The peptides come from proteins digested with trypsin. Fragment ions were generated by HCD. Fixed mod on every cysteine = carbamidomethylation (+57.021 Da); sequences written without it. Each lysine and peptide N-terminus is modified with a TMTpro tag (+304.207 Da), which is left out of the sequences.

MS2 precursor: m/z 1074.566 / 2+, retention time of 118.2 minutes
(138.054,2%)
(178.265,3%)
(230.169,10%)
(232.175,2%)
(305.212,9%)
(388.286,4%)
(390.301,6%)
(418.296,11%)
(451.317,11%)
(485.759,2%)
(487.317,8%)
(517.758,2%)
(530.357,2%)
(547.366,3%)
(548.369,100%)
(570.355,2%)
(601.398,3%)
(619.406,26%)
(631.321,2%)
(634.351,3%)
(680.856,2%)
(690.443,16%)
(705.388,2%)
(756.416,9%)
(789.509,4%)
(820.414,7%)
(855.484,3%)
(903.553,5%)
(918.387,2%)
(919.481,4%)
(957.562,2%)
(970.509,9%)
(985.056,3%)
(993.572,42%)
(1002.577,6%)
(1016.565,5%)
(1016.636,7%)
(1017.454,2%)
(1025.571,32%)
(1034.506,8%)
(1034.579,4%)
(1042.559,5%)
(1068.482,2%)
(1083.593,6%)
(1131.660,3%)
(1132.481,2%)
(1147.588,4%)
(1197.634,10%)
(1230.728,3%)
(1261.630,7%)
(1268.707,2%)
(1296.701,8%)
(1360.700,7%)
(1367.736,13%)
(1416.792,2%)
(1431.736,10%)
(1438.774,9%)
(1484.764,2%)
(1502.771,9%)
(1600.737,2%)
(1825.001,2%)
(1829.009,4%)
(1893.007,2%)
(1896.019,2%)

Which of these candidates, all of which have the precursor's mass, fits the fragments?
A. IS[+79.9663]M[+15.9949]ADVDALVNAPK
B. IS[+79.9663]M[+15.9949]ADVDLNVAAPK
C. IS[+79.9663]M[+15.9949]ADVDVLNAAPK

Answer: B

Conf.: confident
Peak annotations:
451.317: y1
548.369: y2
619.406: y3
690.443: y4
789.509: y5
903.553: y6
1016.636: y7
1131.660: y8
1230.728: y9
1416.792: y11
418.296: b1
918.387: b5
1017.454: b6
1132.481: b7
1600.737: b12
530.357: y2-18
601.398: y3-18
487.317: b2-98
634.351: b3-98
705.388: b4-98
820.414: b5-98
919.481: b6-98
1034.506: b7-98
1068.482: b7-64
1147.588: b8-98
1261.630: b9-98
1360.700: b10-98
1431.736: b11-98
1502.771: b12-98
390.301: a1
1025.571: precursor-98^2
1042.559: precursor-64^2
305.212: intact tag